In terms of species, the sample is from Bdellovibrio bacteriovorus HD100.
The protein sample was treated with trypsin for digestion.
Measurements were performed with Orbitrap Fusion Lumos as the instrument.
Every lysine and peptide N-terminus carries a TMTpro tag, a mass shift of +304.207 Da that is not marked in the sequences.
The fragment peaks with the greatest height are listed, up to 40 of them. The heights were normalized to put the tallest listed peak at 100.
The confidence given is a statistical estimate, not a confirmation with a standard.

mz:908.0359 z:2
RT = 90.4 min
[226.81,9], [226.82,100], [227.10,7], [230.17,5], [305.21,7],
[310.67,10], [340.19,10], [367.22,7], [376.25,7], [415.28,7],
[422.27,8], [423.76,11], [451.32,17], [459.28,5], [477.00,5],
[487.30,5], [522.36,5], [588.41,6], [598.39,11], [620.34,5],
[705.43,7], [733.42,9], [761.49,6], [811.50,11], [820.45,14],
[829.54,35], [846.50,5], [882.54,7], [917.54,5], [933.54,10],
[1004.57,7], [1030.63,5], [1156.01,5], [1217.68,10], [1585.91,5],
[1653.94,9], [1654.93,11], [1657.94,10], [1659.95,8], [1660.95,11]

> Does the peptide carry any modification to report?
Negative.

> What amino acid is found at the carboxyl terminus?
Lysine (K)

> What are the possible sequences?
TWLDLAGGVFK (99%)

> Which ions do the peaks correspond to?
intact tag: 305.21
y1: 451.32
y2: 598.39
b3: 705.43
y5: 811.50
b4: 820.45
y6: 882.54
b5: 933.54
b6: 1004.57
b9: 1217.68
Looks chimeric with: APM(ox)ILALANPEPEILPPLAK, charge 3, m/z 908.21; its peaks: y2 522.36, b3 620.34, b4 733.42, y5 829.54, b5 846.50, b6 917.54, b7 1030.63